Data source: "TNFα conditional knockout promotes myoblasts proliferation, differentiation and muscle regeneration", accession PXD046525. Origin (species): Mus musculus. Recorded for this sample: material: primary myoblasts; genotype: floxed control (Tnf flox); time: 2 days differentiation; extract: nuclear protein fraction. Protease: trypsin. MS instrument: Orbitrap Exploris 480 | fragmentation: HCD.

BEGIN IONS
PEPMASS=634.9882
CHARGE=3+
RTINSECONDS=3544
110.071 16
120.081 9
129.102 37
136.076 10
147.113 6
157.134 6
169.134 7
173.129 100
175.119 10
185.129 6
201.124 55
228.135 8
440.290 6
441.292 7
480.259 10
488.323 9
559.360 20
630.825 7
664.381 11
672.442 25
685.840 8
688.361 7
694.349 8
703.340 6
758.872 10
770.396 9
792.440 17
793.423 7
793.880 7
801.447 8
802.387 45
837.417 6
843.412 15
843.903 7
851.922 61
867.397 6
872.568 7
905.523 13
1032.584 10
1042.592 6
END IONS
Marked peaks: 175.119 -> y1; 480.259 -> y4; 664.381 -> y6; 792.440 -> y7; 905.523 -> y8; 1042.592 -> y9; 694.349 -> y12++; 758.872 -> y13++; 802.387 -> y14++; 851.922 -> y15++; 201.124 -> b2; 685.840 -> y12-NH3++; 793.880 -> y14-NH3++; 843.412 -> y15-NH3++; 173.129 -> a2; 157.134 -> int. AI-CO; 185.129 -> int. AI; 110.071 -> immonium H; 120.081 -> immonium F
Putative peptide: TVVSEQCNHLQAIFASR (confidence 99%)
Elemental formula: C81H131N25O26S | Theoretical neutral mass: 1901.9418 Da | Precursor mass error: +0.5 ppm | Share of listed intensity explained: 66% | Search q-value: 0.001 | From protein: Glypican-4 (Gpc4, P51655) | Location: 85-101 | Taxon: Mus musculus | Observed mass: 1901.943 Da | Order not fixed by the main ion series: T1-V2, Q6-N8, A12-I13, F14-S16